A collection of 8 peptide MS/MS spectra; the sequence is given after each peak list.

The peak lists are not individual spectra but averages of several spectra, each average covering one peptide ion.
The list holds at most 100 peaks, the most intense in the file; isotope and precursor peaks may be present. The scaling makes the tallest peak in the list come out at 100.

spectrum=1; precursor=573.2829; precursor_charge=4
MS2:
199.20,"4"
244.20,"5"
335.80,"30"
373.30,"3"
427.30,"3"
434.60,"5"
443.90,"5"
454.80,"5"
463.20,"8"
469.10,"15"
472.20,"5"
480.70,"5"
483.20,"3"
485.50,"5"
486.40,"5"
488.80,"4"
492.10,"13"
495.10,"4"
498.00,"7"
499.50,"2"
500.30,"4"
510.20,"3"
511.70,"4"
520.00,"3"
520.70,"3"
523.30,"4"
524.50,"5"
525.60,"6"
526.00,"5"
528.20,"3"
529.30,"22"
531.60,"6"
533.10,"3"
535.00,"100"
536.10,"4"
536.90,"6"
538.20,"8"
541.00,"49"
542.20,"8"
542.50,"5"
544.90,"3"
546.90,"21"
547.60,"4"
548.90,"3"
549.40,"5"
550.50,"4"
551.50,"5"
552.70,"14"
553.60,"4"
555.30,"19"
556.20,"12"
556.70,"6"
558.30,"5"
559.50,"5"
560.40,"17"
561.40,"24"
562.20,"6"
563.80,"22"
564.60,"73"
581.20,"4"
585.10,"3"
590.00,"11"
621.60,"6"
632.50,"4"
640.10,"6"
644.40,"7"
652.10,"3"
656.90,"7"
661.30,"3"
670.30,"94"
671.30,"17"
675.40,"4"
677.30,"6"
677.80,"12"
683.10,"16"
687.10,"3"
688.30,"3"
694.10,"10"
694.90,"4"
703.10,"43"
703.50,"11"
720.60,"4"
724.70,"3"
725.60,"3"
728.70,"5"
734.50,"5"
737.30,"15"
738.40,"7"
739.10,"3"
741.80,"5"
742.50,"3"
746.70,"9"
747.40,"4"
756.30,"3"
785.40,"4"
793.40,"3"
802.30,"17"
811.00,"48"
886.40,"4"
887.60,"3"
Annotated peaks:
244.20 y_2
373.30 y_3
670.30 y_6
335.80 y_6(2+)
886.40 y_8
561.40 b_10(2+)
590.00 b_11(2+)
703.10 b_13(2+)
469.10 b_13(3+)
746.70 b_14(2+)
811.00 b_15(2+)
541.00 b_15(3+)
683.10 b_19(3+)
555.30 y_5-H2O
694.10 b_13-H2O(2+)
737.30 b_14-H2O(2+)
671.30 y_6 isotope
Interpretation: QHFRPIGDAVGPESEPEAEPK
How sure: firm
Chemical formula: C100H152N28O34; Calculated mass: 2289.1026 Da; Taxon: Schizosaccharomyces pombe

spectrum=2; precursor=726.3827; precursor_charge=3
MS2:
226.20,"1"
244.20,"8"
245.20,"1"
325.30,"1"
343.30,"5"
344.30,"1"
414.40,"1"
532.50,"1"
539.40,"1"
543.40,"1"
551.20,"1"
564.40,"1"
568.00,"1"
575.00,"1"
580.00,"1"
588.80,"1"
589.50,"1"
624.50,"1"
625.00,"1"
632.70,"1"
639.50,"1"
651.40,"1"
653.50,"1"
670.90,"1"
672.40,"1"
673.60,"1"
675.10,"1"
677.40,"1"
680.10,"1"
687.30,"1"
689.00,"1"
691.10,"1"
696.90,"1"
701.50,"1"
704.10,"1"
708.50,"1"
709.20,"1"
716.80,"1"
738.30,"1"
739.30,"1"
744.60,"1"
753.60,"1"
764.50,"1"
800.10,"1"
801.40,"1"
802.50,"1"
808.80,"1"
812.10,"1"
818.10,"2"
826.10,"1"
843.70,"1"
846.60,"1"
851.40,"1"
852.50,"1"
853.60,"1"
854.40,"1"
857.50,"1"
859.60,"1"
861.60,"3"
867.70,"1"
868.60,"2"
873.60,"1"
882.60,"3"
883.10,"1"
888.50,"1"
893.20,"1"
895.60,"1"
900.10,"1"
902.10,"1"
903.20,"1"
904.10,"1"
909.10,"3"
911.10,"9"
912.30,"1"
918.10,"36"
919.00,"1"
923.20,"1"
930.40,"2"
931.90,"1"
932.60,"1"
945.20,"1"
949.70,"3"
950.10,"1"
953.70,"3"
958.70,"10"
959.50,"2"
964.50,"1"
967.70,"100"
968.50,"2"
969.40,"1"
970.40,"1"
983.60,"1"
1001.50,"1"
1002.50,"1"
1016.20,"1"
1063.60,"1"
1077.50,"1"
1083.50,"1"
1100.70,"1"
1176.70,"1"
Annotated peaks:
244.20 y_2
343.30 y_3
818.10 b_15(2+)
882.60 b_16(2+)
918.10 b_17(2+)
967.70 b_18(2+)
909.10 b_17-H2O(2+)
958.70 b_18-H2O(2+)
Interpretation: LSSPSHIEIIVAEEEEAVPK
How sure: good
Chemical formula: C96H157N23O34; Calculated mass: 2176.1263 Da

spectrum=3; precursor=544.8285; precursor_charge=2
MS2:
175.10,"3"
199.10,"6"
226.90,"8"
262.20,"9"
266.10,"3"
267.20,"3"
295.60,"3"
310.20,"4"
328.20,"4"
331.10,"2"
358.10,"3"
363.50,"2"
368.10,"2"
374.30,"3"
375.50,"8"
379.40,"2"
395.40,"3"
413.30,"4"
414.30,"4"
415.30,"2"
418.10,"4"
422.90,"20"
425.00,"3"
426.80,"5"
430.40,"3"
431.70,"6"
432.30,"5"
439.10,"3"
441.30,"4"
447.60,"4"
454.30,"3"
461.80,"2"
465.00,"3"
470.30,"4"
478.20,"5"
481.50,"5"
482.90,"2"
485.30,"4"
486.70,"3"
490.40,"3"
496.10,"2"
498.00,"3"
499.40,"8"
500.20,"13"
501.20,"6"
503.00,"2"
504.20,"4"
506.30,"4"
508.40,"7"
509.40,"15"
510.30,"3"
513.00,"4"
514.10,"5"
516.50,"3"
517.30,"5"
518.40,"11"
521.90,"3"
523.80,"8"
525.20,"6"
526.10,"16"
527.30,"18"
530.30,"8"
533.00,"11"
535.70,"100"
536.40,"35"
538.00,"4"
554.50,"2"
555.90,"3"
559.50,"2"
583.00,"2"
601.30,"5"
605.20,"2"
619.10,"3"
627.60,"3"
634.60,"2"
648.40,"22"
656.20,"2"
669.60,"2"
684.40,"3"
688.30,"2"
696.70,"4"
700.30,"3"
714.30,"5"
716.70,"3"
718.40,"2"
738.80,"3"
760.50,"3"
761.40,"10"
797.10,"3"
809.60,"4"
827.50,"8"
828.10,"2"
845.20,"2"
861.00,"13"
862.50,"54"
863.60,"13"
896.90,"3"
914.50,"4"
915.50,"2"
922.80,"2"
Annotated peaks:
175.10 y_1
262.20 y_2
648.40 y_5
761.40 y_6
862.50 y_7
328.20 b_3
441.30 b_4
554.50 b_5
827.50 b_7
914.50 b_8
517.30 y_4-H2O
422.90 y_7-H2O(2+)
310.20 b_3-H2O
809.60 b_7-H2O
535.70 parent-H2O(2+)
863.60 y_7 isotope
915.50 b_8 isotope
Interpretation: ILTLLC(+57.02)LSR
How sure: firm
Chemical formula: C48H89N13O13S; Calculated mass: 1087.6424 Da; Taxon: Schizosaccharomyces pombe

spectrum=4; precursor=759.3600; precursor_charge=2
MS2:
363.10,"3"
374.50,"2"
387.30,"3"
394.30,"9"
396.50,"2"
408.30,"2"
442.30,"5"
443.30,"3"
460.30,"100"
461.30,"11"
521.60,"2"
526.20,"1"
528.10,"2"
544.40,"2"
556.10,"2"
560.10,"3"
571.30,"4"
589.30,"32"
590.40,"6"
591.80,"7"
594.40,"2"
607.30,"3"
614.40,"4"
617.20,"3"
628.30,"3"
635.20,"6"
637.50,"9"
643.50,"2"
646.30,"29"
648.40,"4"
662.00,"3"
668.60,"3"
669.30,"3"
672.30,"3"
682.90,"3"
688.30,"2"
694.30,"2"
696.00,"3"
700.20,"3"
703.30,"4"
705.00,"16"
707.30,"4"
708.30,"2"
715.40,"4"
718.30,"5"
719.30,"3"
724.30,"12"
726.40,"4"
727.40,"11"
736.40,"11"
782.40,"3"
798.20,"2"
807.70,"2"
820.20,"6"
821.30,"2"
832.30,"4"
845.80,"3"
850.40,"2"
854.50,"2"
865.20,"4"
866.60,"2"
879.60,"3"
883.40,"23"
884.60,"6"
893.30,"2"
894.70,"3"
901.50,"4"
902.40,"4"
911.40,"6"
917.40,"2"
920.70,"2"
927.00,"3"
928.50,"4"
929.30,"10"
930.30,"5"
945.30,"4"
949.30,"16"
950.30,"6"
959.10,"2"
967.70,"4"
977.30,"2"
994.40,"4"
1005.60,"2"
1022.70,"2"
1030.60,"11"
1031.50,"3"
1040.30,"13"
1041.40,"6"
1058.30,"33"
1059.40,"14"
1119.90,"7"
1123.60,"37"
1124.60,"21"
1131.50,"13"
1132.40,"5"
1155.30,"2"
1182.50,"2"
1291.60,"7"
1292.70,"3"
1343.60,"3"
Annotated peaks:
460.30 y_4
589.30 y_5
736.40 y_6
883.40 y_7
1030.60 y_8
1131.50 y_9
1291.60 y_10
646.30 y_10(2+)
387.30 b_3
635.20 b_5
782.40 b_6
929.30 b_7
1058.30 b_8
1343.60 b_11
571.30 y_5-H2O
718.30 y_6-H2O
637.50 y_10-H2O(2+)
617.20 b_5-H2O
911.40 b_7-H2O
607.30 a_5
461.30 y_4 isotope
590.40 y_5 isotope
884.60 y_7 isotope
930.30 b_7 isotope
1031.50 y_8 isotope
1059.40 b_8 isotope
1132.40 y_9 isotope
1292.70 y_10 isotope
Interpretation: LLC(+57.02)TM(+15.99)FFEPSTR
How sure: firm
Chemical formula: C67H104N16O20S2; Calculated mass: 1516.7054 Da; Taxon: Schizosaccharomyces pombe

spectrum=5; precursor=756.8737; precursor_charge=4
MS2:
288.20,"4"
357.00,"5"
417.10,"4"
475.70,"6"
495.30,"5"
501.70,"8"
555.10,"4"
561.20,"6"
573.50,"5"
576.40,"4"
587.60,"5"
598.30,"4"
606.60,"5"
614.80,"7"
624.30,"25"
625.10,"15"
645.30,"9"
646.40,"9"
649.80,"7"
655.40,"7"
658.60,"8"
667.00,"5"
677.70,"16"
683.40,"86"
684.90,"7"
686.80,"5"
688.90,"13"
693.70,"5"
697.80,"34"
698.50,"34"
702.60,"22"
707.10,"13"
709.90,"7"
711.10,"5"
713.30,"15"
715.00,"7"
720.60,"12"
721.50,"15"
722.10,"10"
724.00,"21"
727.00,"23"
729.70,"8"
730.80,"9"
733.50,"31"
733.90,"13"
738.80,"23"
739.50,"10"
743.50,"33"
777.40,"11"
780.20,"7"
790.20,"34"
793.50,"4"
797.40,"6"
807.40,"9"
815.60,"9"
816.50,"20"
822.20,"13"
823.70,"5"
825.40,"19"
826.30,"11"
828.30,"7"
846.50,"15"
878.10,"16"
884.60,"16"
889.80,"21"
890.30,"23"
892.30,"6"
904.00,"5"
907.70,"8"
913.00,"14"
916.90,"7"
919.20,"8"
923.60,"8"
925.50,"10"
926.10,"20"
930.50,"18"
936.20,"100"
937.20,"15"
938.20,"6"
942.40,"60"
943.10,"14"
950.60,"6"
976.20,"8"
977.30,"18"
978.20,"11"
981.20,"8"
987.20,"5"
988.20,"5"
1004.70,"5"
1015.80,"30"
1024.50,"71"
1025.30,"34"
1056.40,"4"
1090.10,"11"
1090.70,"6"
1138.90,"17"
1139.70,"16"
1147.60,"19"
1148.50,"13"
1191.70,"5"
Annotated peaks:
697.80 y_12(2+)
733.50 y_13(2+)
790.20 y_14(2+)
825.40 y_15(2+)
890.30 y_16(2+)
925.50 y_17(2+)
1024.50 y_19(2+)
683.40 y_19(3+)
1090.10 y_20(2+)
822.20 y_23(3+)
942.40 y_27(3+)
288.20 b_3
561.20 b_6
977.30 b_10
724.00 b_15(2+)
713.30 b_8-H2O
1147.60 y_21(2+) or a_12
978.20 b_10 isotope
Interpretation: SISSGEGIDMPTAEALAFGTLLEEGHHVR
How sure: firm
Chemical formula: C130H206N36O45S; Calculated mass: 3023.4658 Da; Taxon: Schizosaccharomyces pombe

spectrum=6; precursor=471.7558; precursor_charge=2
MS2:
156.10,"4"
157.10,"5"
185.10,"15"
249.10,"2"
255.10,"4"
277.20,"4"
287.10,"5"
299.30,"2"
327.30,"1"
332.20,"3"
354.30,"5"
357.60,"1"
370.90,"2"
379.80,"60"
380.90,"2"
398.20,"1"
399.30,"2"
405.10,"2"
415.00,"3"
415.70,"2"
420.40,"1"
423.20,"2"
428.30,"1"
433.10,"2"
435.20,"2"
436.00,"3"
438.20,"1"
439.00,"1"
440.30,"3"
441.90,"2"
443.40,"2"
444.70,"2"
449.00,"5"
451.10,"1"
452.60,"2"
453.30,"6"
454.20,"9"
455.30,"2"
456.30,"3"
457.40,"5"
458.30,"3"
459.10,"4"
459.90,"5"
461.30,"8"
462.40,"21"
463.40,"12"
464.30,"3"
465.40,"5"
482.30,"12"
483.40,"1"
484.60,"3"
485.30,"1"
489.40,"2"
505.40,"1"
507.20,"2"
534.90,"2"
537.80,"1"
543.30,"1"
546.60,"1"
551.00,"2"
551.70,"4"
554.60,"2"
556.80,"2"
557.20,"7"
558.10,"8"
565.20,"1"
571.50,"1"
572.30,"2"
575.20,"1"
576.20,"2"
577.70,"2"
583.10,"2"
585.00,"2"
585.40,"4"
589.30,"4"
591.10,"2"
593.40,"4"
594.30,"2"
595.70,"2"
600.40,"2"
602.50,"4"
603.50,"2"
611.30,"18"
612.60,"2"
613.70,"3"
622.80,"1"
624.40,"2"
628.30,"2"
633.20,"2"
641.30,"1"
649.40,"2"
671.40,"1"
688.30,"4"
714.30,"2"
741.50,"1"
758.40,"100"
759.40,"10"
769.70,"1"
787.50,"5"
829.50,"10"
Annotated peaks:
156.10 y_1
255.10 y_2
354.30 y_3
482.30 y_4
611.30 y_5
758.40 y_6
379.80 y_6(2+)
829.50 y_7
185.10 b_2
332.20 b_3
461.30 b_4
589.30 b_5
688.30 b_6
787.50 b_7
593.40 y_5-H2O
572.30 b_5-NH3
157.10 a_2
483.40 y_4 isotope
759.40 y_6 isotope
Interpretation: LAFEQVVH
How sure: firm
Chemical formula: C44H67N11O12; Calculated mass: 941.4971 Da; Taxon: Schizosaccharomyces pombe

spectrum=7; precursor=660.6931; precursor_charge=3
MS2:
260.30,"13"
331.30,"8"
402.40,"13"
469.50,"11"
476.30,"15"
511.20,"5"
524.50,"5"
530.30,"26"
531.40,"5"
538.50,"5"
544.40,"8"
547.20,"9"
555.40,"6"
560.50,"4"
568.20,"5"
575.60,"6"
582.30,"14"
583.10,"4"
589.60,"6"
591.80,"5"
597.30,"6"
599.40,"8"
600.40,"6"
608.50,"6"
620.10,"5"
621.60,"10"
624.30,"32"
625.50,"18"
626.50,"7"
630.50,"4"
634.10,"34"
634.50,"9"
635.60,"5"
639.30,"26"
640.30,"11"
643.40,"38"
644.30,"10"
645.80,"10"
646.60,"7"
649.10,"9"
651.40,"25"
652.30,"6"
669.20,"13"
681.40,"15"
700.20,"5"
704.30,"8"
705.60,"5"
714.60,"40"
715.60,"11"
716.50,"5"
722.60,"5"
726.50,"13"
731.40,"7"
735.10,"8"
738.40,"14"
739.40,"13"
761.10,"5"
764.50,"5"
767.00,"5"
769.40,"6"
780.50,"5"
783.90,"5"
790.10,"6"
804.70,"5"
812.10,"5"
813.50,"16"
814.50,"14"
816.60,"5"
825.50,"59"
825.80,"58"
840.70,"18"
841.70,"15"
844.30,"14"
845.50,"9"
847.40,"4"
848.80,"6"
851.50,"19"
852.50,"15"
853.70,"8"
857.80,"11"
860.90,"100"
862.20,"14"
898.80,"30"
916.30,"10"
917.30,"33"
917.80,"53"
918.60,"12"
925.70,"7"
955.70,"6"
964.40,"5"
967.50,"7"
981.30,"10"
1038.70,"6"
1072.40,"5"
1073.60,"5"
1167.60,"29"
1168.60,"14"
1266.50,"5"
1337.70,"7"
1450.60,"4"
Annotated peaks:
260.30 y_2
331.30 y_3
402.40 y_4
530.30 y_5
643.40 y_6
714.60 y_7
813.50 y_8
621.60 y_12(2+)
898.80 y_17(2+)
511.20 b_5
624.30 b_6
1167.60 b_11
634.10 b_12(2+)
1337.70 b_13
669.20 b_13(2+)
825.50 b_16(2+)
860.90 b_17(2+)
917.80 b_18(2+)
531.40 y_5 isotope
644.30 y_6 isotope
715.60 y_7 isotope
1168.60 b_11 isotope
Interpretation: LADPNLDLEGEVALQAAIK
How sure: firm
Chemical formula: C87H146N22O30; Calculated mass: 1979.0575 Da; Taxon: Schizosaccharomyces pombe

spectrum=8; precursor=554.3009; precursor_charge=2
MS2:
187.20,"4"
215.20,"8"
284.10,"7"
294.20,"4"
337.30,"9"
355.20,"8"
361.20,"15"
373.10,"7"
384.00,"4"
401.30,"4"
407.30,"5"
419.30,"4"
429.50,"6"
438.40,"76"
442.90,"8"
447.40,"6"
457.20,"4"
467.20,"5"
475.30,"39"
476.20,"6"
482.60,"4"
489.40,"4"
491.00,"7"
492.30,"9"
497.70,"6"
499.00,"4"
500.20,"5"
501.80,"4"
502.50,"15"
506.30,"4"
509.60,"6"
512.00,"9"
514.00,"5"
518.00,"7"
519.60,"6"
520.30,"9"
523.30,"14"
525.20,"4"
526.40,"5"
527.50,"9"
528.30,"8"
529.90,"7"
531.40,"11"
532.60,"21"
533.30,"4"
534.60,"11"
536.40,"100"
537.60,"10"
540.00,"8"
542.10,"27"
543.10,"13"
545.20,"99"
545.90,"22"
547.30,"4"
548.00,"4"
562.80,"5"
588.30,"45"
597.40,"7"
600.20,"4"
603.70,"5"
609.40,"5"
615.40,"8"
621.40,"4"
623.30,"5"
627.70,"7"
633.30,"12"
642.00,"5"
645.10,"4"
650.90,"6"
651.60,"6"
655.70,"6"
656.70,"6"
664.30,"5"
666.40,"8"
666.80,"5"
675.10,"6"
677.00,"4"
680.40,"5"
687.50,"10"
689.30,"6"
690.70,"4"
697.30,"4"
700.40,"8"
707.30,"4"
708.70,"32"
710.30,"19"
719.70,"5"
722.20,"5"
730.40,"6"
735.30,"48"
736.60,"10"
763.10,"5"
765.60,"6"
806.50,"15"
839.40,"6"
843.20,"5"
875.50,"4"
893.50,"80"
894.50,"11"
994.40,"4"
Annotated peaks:
361.20 y_2
475.30 y_3
588.30 y_4
735.30 y_5
806.50 y_6
893.50 y_7
215.20 b_2
520.30 b_5
633.30 b_6
457.20 y_3-H2O
875.50 y_7-H2O
438.40 y_7-H2O(2+)
284.10 b_3-H2O
355.20 b_4-H2O
615.40 b_6-H2O
730.40 b_7-NH3
187.20 a_2
492.30 a_5
545.20 parent-H2O(2+)
476.20 y_3 isotope
894.50 y_7 isotope
Interpretation: LTSAFLNWR
How sure: firm
Chemical formula: C52H78N14O13; Calculated mass: 1106.5873 Da; Taxon: Schizosaccharomyces pombe

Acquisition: Taxon: Schizosaccharomyces pombe. Frag. method: CID. Fragment tolerance: 0.5 m/z.